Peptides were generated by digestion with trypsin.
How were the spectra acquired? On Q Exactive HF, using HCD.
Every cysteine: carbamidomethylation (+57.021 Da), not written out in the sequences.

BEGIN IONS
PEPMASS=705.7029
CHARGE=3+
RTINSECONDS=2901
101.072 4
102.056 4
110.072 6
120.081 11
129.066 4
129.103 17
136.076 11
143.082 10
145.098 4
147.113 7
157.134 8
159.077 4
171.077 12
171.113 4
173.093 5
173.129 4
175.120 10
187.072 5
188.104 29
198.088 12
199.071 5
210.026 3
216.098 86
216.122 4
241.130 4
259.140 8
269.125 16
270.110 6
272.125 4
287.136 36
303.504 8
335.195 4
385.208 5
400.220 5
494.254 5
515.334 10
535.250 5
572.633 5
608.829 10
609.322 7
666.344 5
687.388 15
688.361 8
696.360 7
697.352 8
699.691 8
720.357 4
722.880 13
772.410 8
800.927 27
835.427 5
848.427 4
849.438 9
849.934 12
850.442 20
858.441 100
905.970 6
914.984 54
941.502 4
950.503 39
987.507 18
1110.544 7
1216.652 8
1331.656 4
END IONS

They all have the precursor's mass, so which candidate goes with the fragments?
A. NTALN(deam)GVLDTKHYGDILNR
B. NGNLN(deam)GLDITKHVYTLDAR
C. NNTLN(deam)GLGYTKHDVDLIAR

The answer is A. Matching b and y ions: 19 for A, 1 for B and 1 for C.

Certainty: secure
Assignments: y(1)+ at 175.120 | y(4)+ at 515.334 | y(6)+ at 687.388 | y(7)+ at 850.442 | y(8)+ at 987.507 | y(8)++ at 494.254 | y(10)+ at 1216.652 | y(10)++ at 608.829 | y(11)+ at 1331.656 | y(11)++ at 666.344 | y(12)++ at 722.880 | y(13)++ at 772.410 | y(14)++ at 800.927 | y(15)++ at 858.441 | y(16)++ at 914.984 | y(17)++ at 950.503 | b(2)+ at 216.098 | b(3)+ at 287.136 | b(4)+ at 400.220 | y(15)-H2O++ at 849.438 | y(15)-NH3++ at 849.934 | y(16)-H2O++ at 905.970 | y(17)-H2O++ at 941.502 | b(2)-H2O+ at 198.088 | b(2)-NH3+ at 199.071 | b(3)-H2O+ at 269.125 | b(3)-NH3+ at 270.110 | b(16)-H2O++ at 848.427 | a(2)+ at 188.104 | a(3)+ at 259.140 | parent-H2O+++ at 699.691 | TA-CO internal at 145.098 | TA internal at 173.093 | N(deam)GV internal at 272.125 | LN(deam)GV internal at 385.208 | imm. H at 110.072 | imm. Y at 136.076